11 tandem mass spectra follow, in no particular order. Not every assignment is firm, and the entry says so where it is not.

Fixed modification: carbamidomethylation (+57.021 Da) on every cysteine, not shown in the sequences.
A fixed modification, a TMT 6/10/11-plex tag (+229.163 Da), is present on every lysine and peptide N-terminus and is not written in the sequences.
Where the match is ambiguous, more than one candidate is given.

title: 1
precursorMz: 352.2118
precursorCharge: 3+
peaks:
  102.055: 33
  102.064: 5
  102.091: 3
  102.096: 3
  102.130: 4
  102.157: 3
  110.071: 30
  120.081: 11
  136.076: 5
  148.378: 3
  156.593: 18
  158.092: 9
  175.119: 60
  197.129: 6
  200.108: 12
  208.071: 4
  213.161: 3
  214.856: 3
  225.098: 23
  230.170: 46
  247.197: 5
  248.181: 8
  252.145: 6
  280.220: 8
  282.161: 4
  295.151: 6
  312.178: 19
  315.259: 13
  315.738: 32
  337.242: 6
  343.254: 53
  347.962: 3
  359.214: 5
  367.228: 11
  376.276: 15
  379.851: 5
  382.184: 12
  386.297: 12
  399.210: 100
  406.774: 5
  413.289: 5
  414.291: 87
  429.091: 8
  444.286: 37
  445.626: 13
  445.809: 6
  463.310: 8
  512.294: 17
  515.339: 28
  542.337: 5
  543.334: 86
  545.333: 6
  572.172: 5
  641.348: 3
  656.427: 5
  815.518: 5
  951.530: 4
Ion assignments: 102.055 = E immonium, 110.071 = H immonium, 156.593 = y2 2+, 158.092 = y1-NH3, 175.119 = y1, 200.108 = y3 2+, 225.098 = internal-SH, 230.170 = intact tag, 295.151 = y2-NH3, 312.178 = y2, 315.259 = a1, 343.254 = b1, 382.184 = y3-NH3, 386.297 = a2, 399.210 = y3, 414.291 = b2, 512.294 = y4, 515.339 = a3, 543.334 = b3
Possible identities: {"LAEISHR": "very strong, 99%"}
Precursor mass error: +0.2 ppm
Matched intensity: 70%
Observed mass: 1053.614 Da

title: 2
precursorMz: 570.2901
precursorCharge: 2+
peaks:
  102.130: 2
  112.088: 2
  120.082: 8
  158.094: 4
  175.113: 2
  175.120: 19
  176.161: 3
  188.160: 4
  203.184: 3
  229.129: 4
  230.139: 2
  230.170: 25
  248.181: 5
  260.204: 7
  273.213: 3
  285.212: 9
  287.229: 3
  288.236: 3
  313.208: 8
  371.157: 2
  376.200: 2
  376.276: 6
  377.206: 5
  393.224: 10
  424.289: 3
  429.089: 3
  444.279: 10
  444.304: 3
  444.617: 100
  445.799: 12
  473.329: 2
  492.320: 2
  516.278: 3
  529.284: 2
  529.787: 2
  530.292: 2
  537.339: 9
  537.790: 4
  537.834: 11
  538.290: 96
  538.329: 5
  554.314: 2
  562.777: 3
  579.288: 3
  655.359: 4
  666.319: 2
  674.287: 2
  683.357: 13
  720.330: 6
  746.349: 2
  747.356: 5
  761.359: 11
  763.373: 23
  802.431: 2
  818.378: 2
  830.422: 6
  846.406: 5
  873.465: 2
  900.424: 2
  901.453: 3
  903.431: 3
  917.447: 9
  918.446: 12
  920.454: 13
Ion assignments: 112.088 = R-NH3 immonium, 120.082 = F immonium, 158.094 = y1-NH3, 175.120 = y1, 229.129 = y2-NH3, 230.170 = intact tag, 376.200 = y3-NH3, 377.206 = b1, 393.224 = y3, 538.290 = parent-CH4SO 2+, 554.314 = b4-CH4SO, 579.288 = y5, 666.319 = y6, 683.357 = b5-CH4SO, 746.349 = y7-NH3, 747.356 = b5, 763.373 = y7, 830.422 = b6-CH4SO
Possible identities: {"M(ox)PSGEFAR": "very strong, 99%"}
Precursor mass error: +1.1 ppm
Matched intensity: 43%
Observed mass: 1138.566 Da

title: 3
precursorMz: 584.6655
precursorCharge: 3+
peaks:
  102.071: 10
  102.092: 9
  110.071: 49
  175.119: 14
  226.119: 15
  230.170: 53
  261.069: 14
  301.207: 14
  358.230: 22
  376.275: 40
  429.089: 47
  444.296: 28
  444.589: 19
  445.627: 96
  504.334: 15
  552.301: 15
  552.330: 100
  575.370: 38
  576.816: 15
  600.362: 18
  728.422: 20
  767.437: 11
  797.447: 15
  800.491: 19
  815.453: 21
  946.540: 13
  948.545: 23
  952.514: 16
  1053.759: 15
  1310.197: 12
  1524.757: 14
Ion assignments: 110.071 = H immonium, 230.170 = intact tag, 358.230 = b1, 376.275 = y1, 504.334 = y2, 575.370 = y3, 576.816 = y8 2+, 600.362 = b3, 728.422 = b4, 797.447 = b5-H2O, 800.491 = y5, 815.453 = b5, 952.514 = b6
Possible identities: {"QEIQSHPQAQK": "very strong, 99%"}
Precursor mass error: +0.9 ppm
Matched intensity: 42%
Observed mass: 1750.975 Da

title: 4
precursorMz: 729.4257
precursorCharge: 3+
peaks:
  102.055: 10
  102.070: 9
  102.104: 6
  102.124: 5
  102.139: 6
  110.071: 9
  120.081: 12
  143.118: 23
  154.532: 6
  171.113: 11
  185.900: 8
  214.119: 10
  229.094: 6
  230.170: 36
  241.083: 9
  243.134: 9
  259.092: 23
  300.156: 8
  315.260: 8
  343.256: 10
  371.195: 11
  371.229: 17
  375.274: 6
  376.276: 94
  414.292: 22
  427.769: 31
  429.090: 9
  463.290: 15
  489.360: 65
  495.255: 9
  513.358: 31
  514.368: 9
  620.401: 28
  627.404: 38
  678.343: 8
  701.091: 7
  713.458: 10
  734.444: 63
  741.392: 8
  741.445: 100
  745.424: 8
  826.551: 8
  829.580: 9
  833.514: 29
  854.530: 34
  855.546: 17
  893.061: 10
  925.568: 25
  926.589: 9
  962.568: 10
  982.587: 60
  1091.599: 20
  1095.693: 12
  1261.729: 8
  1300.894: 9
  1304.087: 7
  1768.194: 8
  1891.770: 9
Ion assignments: 102.055 = E immonium, 143.118 = internal-AV-CO, 171.113 = internal-AV, 214.119 = internal-VN, 229.094 = internal-NN, 230.170 = intact tag, 241.083 = internal-EE-H2O, 243.134 = internal-IE, 259.092 = internal-EE, 300.156 = internal-GIE, 315.260 = a1, 343.256 = b1, 371.195 = internal-AGIE, 376.276 = y1, 414.292 = b2, 489.360 = y2, 513.358 = b3, 620.401 = y3, 627.404 = b4, 734.444 = y4, 741.445 = b5, 833.514 = y5, 854.530 = b6, 925.568 = b7, 982.587 = b8, 1091.599 = y7
Possible identities: {"LAVNNIAGIEEVNMIK": "very strong, 99%"}
Precursor mass error: +0.3 ppm
Matched intensity: 71%
Observed mass: 2185.255 Da

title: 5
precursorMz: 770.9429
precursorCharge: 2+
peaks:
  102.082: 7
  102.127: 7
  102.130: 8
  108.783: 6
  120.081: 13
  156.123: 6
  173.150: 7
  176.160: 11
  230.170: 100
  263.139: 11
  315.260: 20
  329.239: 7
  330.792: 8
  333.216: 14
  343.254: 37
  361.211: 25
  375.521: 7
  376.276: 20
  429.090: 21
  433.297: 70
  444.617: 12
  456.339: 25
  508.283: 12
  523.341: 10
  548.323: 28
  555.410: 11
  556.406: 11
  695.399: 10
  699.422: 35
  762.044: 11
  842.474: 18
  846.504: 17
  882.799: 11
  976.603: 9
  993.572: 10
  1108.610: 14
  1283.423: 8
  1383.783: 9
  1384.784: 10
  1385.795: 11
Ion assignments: 230.170 = intact tag, 315.260 = a1, 343.254 = b1, 376.276 = y1, 433.297 = y2, 456.339 = b2
Possible identities: {"LLDPPDPMGK": "strong, 90%"}
Precursor mass error: -1.6 ppm
Matched intensity: 40%
Observed mass: 1539.871 Da

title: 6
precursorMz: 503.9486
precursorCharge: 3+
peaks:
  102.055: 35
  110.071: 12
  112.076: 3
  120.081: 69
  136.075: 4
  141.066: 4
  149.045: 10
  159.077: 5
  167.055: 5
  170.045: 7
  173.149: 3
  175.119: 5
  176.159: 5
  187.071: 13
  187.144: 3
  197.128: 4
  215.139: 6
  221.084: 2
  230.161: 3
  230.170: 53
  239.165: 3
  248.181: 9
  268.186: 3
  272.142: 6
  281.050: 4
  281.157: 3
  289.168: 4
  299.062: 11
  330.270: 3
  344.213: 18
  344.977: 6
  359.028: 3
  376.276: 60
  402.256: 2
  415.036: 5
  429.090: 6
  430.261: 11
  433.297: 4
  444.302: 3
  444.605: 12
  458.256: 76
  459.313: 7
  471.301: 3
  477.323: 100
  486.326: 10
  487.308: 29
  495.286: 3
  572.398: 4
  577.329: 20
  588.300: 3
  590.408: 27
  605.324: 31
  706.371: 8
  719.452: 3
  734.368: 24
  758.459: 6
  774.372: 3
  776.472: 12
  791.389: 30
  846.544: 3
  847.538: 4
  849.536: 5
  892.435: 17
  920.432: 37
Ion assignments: 102.055 = E immonium, 120.081 = F immonium, 159.077 = internal-EG-CO, 187.071 = internal-EG, 187.144 = internal-IT-CO, 197.128 = internal-IT-H2O, 215.139 = internal-IT, 230.161 = y2-H2O 2+, 230.170 = intact tag, 239.165 = y2 2+, 344.213 = b1, 376.276 = y1, 430.261 = a2, 458.256 = b2, 459.313 = y2-H2O, 477.323 = y2, 572.398 = y3-H2O, 577.329 = a3, 588.300 = b3-NH3, 590.408 = y3, 605.324 = b3, 706.371 = a4, 719.452 = y4, 734.368 = b4, 758.459 = y5-H2O, 776.472 = y5, 791.389 = b5, 892.435 = a6, 920.432 = b6
Possible identities: {"NNFEGEITK": "very strong, 99%"}
Precursor mass error: -0.1 ppm
Matched intensity: 77%
Observed mass: 1508.824 Da

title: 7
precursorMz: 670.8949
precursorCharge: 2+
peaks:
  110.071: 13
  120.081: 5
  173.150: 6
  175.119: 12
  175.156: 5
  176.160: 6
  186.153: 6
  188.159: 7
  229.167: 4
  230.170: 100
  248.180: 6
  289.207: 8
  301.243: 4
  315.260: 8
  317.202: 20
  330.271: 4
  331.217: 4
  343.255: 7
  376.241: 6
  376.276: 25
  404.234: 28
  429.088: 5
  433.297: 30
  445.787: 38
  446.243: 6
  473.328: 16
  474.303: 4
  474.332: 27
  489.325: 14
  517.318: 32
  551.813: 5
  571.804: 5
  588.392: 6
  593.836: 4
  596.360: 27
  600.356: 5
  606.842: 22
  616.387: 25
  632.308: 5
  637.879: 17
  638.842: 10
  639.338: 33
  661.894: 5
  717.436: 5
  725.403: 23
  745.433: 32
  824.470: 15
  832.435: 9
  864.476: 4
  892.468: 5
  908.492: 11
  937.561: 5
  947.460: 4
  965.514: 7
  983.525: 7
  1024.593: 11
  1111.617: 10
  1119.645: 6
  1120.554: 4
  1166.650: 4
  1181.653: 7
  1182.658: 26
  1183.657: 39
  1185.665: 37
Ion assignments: 230.170 = intact tag, 289.207 = a1, 317.202 = b1, 376.241 = a2, 376.276 = y1, 404.234 = b2, 433.297 = y2, 489.325 = a3, 517.318 = b3, 588.392 = a4, 596.360 = y3, 616.387 = b4, 661.894 = parent-H2O 2+, 717.436 = a5, 725.403 = y4, 745.433 = b5, 824.470 = y5, 908.492 = b6, 937.561 = y6, 965.514 = b7, 1024.593 = y7
Possible identities: {"SSLVEYGK": "very strong, 99%"}
Precursor mass error: -0.0 ppm
Matched intensity: 49%
Observed mass: 1339.775 Da

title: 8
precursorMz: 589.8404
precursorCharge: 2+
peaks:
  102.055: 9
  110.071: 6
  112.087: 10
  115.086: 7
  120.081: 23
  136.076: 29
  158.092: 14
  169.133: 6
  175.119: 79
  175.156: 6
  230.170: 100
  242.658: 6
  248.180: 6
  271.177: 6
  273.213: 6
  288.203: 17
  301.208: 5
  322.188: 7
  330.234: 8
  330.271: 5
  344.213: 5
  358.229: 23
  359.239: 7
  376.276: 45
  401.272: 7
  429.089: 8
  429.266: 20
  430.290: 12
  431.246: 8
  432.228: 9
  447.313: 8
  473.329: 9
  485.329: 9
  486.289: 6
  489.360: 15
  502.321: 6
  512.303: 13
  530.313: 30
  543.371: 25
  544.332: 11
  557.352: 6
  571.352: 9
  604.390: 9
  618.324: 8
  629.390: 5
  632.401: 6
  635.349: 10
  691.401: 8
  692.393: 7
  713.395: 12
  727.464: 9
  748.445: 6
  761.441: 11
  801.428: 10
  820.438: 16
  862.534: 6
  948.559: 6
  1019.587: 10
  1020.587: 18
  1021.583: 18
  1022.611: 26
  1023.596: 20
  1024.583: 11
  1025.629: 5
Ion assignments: 102.055 = E immonium, 112.087 = R-NH3 immonium, 120.081 = F immonium, 158.092 = y1-NH3, 175.119 = y1, 230.170 = intact tag, 344.213 = b1, 359.239 = y3, 431.246 = b2, 544.332 = b3, 618.324 = y5-NH3, 635.349 = y5, 691.401 = b4, 748.445 = y6, 820.438 = b5
Possible identities: {"NSIFELAR": "strong, 95%"}
Precursor mass error: +0.4 ppm
Matched intensity: 35%
Observed mass: 1177.666 Da

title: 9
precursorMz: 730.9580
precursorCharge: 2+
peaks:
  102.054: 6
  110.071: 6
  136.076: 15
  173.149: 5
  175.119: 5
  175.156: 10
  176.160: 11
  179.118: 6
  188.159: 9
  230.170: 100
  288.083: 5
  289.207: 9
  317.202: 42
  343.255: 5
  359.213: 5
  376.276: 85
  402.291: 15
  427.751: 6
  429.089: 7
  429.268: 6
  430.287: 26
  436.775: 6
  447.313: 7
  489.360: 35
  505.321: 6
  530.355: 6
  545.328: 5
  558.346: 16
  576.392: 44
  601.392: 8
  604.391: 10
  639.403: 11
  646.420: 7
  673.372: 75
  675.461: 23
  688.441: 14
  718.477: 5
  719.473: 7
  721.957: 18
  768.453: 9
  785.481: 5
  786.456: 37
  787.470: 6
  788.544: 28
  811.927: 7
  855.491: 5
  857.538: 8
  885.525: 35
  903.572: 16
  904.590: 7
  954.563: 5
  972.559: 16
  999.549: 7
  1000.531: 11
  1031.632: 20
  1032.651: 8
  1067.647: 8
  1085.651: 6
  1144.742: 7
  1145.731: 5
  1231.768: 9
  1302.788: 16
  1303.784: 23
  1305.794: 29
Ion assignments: 230.170 = intact tag, 289.207 = a1, 317.202 = b1, 376.276 = y1, 402.291 = a2, 430.287 = b2, 489.360 = y2, 530.355 = a3, 558.346 = b3, 576.392 = y3, 673.372 = b4, 675.461 = y4, 721.957 = parent-H2O 2+, 768.453 = b5-H2O, 786.456 = b5, 788.544 = y5, 885.525 = b6, 903.572 = y6, 972.559 = b7, 1031.632 = y7
Possible identities: {"SIQDLVSLK": "very strong, 99%"}
Precursor mass error: -0.1 ppm
Matched intensity: 64%
Observed mass: 1459.901 Da

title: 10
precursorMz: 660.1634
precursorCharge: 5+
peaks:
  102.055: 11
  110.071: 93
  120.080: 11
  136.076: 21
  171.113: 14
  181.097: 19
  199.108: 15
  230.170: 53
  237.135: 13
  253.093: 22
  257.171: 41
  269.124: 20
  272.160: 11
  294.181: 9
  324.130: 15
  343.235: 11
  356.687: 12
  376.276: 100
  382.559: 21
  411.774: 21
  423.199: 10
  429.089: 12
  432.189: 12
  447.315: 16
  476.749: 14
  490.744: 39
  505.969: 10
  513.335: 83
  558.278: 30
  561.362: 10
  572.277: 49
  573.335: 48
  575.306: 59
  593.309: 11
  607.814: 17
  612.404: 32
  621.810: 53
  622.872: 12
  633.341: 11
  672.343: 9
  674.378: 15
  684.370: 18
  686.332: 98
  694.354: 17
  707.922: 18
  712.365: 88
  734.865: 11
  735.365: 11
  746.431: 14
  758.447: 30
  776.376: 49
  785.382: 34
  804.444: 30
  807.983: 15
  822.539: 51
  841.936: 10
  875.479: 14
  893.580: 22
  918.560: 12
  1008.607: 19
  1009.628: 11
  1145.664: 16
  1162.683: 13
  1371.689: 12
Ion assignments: 102.055 = E immonium, 110.071 = H immonium, 136.076 = Y immonium, 171.113 = internal-GL, 181.097 = internal-PT-H2O, 199.108 = internal-PT, 230.170 = intact tag, 237.135 = internal-VH, 253.093 = internal-DH, 257.171 = y2 2+, 269.124 = internal-PGN, 272.160 = internal-TGL, 324.130 = internal-HDA, 356.687 = b4 2+, 376.276 = y1, 382.559 = y8 3+, 411.774 = y5 2+, 423.199 = internal-VHDA, 432.189 = internal-PGNY, 490.744 = b7 2+, 505.969 = y12 3+, 513.335 = y2, 572.277 = b8 2+, 573.335 = y8 2+, 575.306 = b3, 612.404 = y3, 621.810 = b9 2+, 622.872 = y9 2+, 684.370 = a4, 686.332 = b10 2+, 694.354 = b4-H2O, 707.922 = y11 2+, 712.365 = b4, 734.865 = b11 2+, 735.365 = b11 2+ isotope, 758.447 = y12 2+, 776.376 = b12-H2O 2+, 785.382 = b12 2+, 807.983 = y13 2+, 822.539 = y5, 893.580 = y6, 1008.607 = y7, 1145.664 = y8
Possible identities: {"VMDHPGNYVEPTIVTGLVHDAPIVHK": "very strong, 99%"}
Precursor mass error: +0.4 ppm
Matched intensity: 83%
Observed mass: 3295.781 Da

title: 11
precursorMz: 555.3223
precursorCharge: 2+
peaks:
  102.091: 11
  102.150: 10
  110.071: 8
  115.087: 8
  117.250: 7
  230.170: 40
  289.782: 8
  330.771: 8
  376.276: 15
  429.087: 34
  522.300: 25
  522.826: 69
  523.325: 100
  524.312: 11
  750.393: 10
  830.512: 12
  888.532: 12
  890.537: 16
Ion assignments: 110.071 = H immonium, 230.170 = intact tag, 523.325 = b2
Possible identities: {"RHVPESR": "weak, 60%"}
Observed mass: 1108.630 Da

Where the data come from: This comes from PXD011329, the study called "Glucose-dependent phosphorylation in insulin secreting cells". The sample derives from Rattus norvegicus. enzyme=trypsin. The mass spectrometer was LTQ Orbitrap Elite.